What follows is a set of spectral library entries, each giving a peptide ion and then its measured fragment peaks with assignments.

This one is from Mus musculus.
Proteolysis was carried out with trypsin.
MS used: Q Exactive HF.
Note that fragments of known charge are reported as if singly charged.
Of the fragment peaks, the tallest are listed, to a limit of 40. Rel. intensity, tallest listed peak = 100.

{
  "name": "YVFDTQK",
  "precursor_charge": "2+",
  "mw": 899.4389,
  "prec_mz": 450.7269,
  "x": [147.113, 157.134, 159.092, 169.134, 175.119, 185.128, 190.122, 211.144, 217.137, 230.113, 230.150, 235.108, 235.144, 239.150, 240.134, 257.161, 258.145, 260.196, 263.102, 263.139, 275.171, 323.172, 336.695, 346.139, 363.166, 364.149, 376.219, 381.176, 473.235, 474.196, 491.245, 533.267, 603.279, 620.302, 621.288, 638.314, 644.370, 672.382, 717.386, 737.381],
  "y": [7, 5, 2, 2, 3, 4, 2, 1, 1, 6, 2, 1, 85, 1, 2, 2, 7, 2, 6, 11, 6, 1, 3, 2, 4, 4, 20, 3, 1, 1, 8, 2, 2, 5, 2, 100, 1, 18, 11, 20],
  "assignment": ["y1", "", "", "", "", "", "", "", "", "internal TQ", "", "internal FD-28", "a2", "", "", "y2-18", "y2-17", "", "internal FD", "b2", "y2", "", "", "internal FDT-18", "", "internal FDT", "y3", "", "y4-18", "", "y4", "", "", "y5-18", "y5-17", "y5", "", "", "", "y6"]
}
Assignment confidence: 0.99